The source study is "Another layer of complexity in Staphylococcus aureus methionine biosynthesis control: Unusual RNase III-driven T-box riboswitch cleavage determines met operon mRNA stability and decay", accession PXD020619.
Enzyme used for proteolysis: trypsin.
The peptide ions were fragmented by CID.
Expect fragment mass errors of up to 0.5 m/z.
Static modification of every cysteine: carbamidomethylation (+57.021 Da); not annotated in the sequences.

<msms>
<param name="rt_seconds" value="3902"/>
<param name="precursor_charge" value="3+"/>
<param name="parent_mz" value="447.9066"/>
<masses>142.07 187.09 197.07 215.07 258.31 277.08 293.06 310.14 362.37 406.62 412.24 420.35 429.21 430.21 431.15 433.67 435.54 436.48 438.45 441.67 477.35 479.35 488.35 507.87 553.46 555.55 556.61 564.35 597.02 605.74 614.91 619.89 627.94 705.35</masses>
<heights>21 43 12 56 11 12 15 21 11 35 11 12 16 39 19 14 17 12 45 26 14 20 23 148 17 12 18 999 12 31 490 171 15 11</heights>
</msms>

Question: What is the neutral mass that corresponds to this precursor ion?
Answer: A neutral mass of 1340.698 Da follows from (m/z − 1.00728) × 3.

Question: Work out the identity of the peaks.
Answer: 438.45 (y3), 564.35 (y9^2+), 614.91 (y10^2+), 215.07 (b2), 187.09 (a2), 507.87 (y8^2+ or b9-H2O^2+)

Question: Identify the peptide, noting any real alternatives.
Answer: ITLGFKEDQYK (99%)